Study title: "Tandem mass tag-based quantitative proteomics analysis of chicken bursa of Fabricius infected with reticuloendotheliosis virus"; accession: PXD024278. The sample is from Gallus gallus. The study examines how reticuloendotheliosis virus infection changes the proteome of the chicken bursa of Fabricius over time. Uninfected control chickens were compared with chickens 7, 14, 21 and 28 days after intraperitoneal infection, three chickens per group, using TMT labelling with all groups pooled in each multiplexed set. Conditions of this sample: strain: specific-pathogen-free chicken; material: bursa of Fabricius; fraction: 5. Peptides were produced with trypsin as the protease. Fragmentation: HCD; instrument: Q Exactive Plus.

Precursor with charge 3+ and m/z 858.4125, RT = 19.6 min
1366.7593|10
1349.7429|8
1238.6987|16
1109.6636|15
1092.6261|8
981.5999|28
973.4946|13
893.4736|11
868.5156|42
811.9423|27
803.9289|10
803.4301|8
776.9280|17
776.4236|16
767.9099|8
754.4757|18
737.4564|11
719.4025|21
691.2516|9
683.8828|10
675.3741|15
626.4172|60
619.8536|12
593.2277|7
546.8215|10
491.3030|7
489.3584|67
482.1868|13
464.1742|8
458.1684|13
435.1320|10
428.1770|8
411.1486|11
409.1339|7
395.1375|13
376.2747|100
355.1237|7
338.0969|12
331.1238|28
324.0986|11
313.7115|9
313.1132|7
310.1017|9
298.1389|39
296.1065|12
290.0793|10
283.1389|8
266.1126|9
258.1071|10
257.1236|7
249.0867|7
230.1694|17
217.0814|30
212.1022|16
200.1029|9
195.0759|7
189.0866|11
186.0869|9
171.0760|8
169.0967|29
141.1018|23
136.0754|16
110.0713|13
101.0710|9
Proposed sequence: TDNPAEC[+57.0215]YANAQEQLNQHIK[+229.1629] (prob. 0.99)
PTMs: carbamidomethylation on C7 and a TMT 6/10/11-plex tag on K20; Formula: C105[13C]4H170N31[15N]O38S; Error: -0.9 ppm; Matched intensity: 89%; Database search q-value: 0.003; From protein: Albumin (ALB, P19121); Residues: 391-410
Fragment assignments:
1366.7593|10 <y9>
1349.7429|8 <y9-17>
1238.6987|16 <y8>
1109.6636|15 <y7>
1092.6261|8 <y7-17>
981.5999|28 <y6>
973.4946|13 <y14^2>
893.4736|11 <y13^2>
868.5156|42 <y5>
811.9423|27 <y12^2>
803.9289|10 <y12-17^2+i>
803.4301|8 <y12-17^2>
776.9280|17 <y11^2+i>
776.4236|16 <y11^2>
767.9099|8 <y11-17^2>
754.4757|18 <y4>
737.4564|11 <?>
719.4025|21 <y10^2>
691.2516|9 <?>
683.8828|10 <y9^2>
675.3741|15 <y9-17^2>
626.4172|60 <y3>
619.8536|12 <y8^2>
593.2277|7 <?>
546.8215|10 <y7-17^2>
491.3030|7 <y6^2>
489.3584|67 <y2>
482.1868|13 <b5-17>
464.1742|8 <?>
458.1684|13 <internal-PAEC[+57.0215]>
435.1320|10 <?>
428.1770|8 <b4>
411.1486|11 <b4-17>
409.1339|7 <?>
395.1375|13 <internal-C[+57.0215]YA>
376.2747|100 <y1>
355.1237|7 <?>
338.0969|12 <?>
331.1238|28 <b3>
324.0986|11 <internal-C[+57.0215]Y>
313.7115|9 <y3^2>
313.1132|7 <b3-18>
310.1017|9 <?>
298.1389|39 <internal-PAE>
296.1065|12 <internal-C[+57.0215]Y-28>
290.0793|10 <internal-EC[+57.0215]>
283.1389|8 <internal-NPA>
266.1126|9 <?>
258.1071|10 <internal-QE>
257.1236|7 <internal-ANA>
249.0867|7 <?>
230.1694|17 <tag ion>
217.0814|30 <b2>
212.1022|16 <internal-NP>
200.1029|9 <internal-AQ>
195.0759|7 <?>
189.0866|11 <a2>
186.0869|9 <internal-AN>
171.0760|8 <?>
169.0967|29 <internal-PA>
141.1018|23 <internal-PA-28>
136.0754|16 <Imm-Y>
110.0713|13 <Imm-H>
101.0710|9 <Imm-Q>